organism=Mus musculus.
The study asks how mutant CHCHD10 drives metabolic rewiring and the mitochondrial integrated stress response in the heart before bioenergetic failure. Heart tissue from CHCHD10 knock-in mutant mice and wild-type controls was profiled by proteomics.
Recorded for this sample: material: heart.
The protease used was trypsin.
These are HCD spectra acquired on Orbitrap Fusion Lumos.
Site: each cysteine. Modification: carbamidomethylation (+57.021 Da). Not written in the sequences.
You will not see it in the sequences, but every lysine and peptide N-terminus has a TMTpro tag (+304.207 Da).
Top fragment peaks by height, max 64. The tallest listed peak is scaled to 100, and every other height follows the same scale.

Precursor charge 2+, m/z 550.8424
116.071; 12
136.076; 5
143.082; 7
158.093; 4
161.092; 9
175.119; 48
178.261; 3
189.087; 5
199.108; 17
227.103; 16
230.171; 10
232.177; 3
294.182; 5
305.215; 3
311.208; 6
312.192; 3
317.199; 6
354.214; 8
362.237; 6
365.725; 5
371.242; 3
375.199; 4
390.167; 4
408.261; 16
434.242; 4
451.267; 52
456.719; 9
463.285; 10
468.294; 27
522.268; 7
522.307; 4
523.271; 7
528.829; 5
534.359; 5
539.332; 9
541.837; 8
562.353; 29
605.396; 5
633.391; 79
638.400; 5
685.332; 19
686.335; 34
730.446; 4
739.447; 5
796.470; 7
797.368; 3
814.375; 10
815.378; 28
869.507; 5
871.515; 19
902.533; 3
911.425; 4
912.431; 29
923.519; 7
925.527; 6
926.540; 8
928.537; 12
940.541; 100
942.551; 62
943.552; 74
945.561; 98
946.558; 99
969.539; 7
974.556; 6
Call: GTVAPPVR (0.99)
Molecular formula: C43[13C]7H86N12[15N]2O13
Calculated mass: 1099.6674 Da
Error: +2.6 ppm
Intensity explained: 28%
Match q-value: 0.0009
Source protein: Isoaspartyl peptidase/L-asparaginase (Asrgl1, Q8C0M9)
Position in protein: 6-13
Taxon: Mus musculus
Precursor neutral mass: 1099.670 Da
Matched peaks: 633.391 b4; 451.267 y4-NH3; 175.119 y1; 562.353 b3; 468.294 y4; 463.285 b2; 539.332 y5; 354.214 y3-NH3; 541.837 p-H2O++; 362.237 b1; 739.447 y7; 638.400 y6; 294.182 int PPV; 605.396 a4; 534.359 a3; 522.307 y5-NH3; 158.093 y1-NH3; 730.446 b5; 305.215 intact tag; 371.242 y3